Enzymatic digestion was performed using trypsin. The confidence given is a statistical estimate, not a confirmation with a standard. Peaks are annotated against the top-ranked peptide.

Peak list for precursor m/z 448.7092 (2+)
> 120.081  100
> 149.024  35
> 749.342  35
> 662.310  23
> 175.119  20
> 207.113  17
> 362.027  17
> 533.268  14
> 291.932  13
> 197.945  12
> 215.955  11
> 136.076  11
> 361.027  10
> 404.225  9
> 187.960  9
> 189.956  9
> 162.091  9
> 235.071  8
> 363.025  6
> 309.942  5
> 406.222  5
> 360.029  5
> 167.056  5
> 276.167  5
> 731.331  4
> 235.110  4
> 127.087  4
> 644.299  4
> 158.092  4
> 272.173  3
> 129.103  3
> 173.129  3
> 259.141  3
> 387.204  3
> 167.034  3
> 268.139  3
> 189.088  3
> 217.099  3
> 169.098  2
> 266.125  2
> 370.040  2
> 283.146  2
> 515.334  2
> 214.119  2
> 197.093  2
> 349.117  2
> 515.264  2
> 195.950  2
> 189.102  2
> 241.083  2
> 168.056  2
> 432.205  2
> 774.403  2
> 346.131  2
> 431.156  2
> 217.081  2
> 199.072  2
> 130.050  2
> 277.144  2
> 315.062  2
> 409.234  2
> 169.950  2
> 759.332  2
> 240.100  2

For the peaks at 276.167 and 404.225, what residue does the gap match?
The separation is 128.058, consistent with glutamine (Q) at residue mass 128.059.

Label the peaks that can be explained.
175.119 (y1), 276.167 (y2), 404.225 (y3), 533.268 (y4), 662.310 (y5), 749.342 (y6), 235.110 (b2), 158.092 (y1-NH3), 259.141 (y2-NH3), 644.299 (y5-H2O), 731.331 (y6-H2O), 217.099 (b2-H2O), 207.113 (a2), 189.088 (internal SE-CO), 199.072 (internal SE-H2O), 217.081 (internal SE), 120.081 (F immonium)

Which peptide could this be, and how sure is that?
FSEEQTR
Confidence: secure
Alternative assignments: none close

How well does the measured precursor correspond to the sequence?
With a calculated m/z of 448.7091, the error comes to +0.3 ppm.